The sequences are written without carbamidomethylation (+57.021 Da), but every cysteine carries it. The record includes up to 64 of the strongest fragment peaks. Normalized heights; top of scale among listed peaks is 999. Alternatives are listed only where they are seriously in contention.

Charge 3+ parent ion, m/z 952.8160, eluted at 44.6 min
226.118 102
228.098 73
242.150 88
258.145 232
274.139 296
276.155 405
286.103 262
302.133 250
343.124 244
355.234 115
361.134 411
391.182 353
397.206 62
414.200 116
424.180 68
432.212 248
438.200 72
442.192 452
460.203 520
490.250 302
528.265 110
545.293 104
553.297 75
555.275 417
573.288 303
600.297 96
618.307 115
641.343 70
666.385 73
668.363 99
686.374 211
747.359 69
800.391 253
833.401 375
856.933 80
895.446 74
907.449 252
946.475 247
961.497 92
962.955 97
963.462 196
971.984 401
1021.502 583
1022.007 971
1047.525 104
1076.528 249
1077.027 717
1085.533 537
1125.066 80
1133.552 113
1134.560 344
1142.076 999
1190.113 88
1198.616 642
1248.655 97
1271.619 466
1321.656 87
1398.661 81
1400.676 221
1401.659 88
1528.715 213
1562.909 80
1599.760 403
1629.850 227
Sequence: GTSDVLLQVETIAQEHSTLSQQVDEK selected as M+1
P(correct): 0.90
PTMs: none
Matched intensity: 86%
Cleavages seen: 20 of 25
Organism: Homo sapiens
Measured neutral mass: 2855.426 Da (M+1 peak)
Annotated peaks:
226.118 102 unassigned
228.098 73 b3-H2O
242.150 88 internal LQ
258.145 232 y2-H2O
274.139 296 unassigned
276.155 405 y2
286.103 262 unassigned
302.133 250 internal SDV
343.124 244 b4-H2O
355.234 115 internal LLQ
361.134 411 b4
391.182 353 y3
397.206 62 unassigned
414.200 116 unassigned
424.180 68 unassigned
432.212 248 a5
438.200 72 unassigned
442.192 452 b5-H2O
460.203 520 b5
490.250 302 y4
528.265 110 unassigned
545.293 104 a6
553.297 75 unassigned
555.275 417 b6-H2O
573.288 303 b6
600.297 96 y5-H2O
618.307 115 y5
641.343 70 unassigned
666.385 73 unassigned
668.363 99 b7-H2O
686.374 211 b7
747.359 69 unassigned
800.391 253 y14²⁺
833.401 375 y7
856.933 80 y15²⁺
895.446 74 unassigned
907.449 252 y16²⁺
946.475 247 y8
961.497 92 unassigned
962.955 97 y17-H2O²⁺
963.462 196 y17-NH3²⁺
971.984 401 y17²⁺
1021.502 583 y18²⁺
1022.007 971 y18²⁺ iso1
1047.525 104 y9
1076.528 249 y19-H2O²⁺
1077.027 717 y19-NH3²⁺
1085.533 537 y19²⁺
1125.066 80 unassigned
1133.552 113 y20-NH3²⁺
1134.560 344 y10
1142.076 999 y20²⁺
1190.113 88 y21-NH3²⁺
1198.616 642 y21²⁺
1248.655 97 unassigned
1271.619 466 y11
1321.656 87 unassigned
1398.661 81 unassigned
1400.676 221 y12
1401.659 88 unassigned
1528.715 213 y13
1562.909 80 unassigned
1599.760 403 y14
1629.850 227 unassigned

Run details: In terms of species, the sample is from Homo sapiens. Experimental condition: run type: fraction series; strain: MHCC97H; material: cells; health: hepatocellular carcinoma; method: Q Exactive, data-dependent LC-MS/MS; fraction: fraction 5. The experiment used HCD for fragmentation.